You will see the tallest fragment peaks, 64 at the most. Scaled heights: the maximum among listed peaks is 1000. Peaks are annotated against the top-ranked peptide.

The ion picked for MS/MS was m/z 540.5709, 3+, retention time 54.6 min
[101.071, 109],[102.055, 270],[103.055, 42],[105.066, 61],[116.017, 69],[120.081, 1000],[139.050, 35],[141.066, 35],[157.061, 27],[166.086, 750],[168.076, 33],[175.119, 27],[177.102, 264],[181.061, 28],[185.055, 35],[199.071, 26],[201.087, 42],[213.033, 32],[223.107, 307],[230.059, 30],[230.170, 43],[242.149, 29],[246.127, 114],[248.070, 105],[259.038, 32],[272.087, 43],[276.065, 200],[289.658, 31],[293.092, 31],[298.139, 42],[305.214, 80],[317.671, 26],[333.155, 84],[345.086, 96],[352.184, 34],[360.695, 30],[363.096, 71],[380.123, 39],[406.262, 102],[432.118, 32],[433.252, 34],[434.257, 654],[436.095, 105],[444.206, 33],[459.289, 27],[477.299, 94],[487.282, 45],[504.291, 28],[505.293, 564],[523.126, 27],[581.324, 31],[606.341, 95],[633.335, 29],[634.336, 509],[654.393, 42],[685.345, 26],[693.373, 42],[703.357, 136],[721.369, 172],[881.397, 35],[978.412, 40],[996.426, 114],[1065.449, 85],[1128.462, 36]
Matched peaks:
m/z 101.07: imm(Q)
m/z 102.06: imm(E)
m/z 120.08: imm(F)
m/z 166.09: y1
m/z 201.09: int AE
m/z 223.11: y2
m/z 230.06: int SC[+57.0215]-H2O
m/z 242.15: int LQ
m/z 248.07: int SC[+57.0215]
m/z 276.07: int C[+57.0215]D
m/z 305.21: tag ion
m/z 333.16: y3-H2O
m/z 345.09: int SC[+57.0215]D-H2O
m/z 363.10: int SC[+57.0215]D
m/z 406.26: a1
m/z 434.26: b1
m/z 436.10: int C[+57.0215]DC[+57.0215]
m/z 477.30: a2
m/z 487.28: b2-H2O
m/z 505.29: b2
m/z 523.13: int SC[+57.0215]DC[+57.0215]
m/z 606.34: a3
m/z 634.34: b3
m/z 693.37: a4
m/z 703.36: b4-H2O
m/z 721.37: b4
m/z 881.40: b5
m/z 978.41: b6-H2O
m/z 996.43: b6
Peptide: [+304.2071]-EAESC[+57.0215]DC[+57.0215]LQGF
How sure: almost certain
Not ruled out: nothing close
Modified residues: a TMTpro tag on the N-terminus, carbamidomethylation on C5 and carbamidomethylation on C7; Calculated monoisotopic mass: 1618.6928 Da; Matched intensity: 79%

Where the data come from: The sample analysed here came from Homo sapiens. Sample conditions: strain: PC3; fraction: 17. Proteins were cut into peptides with trypsin. Instrument: Q Exactive, HCD.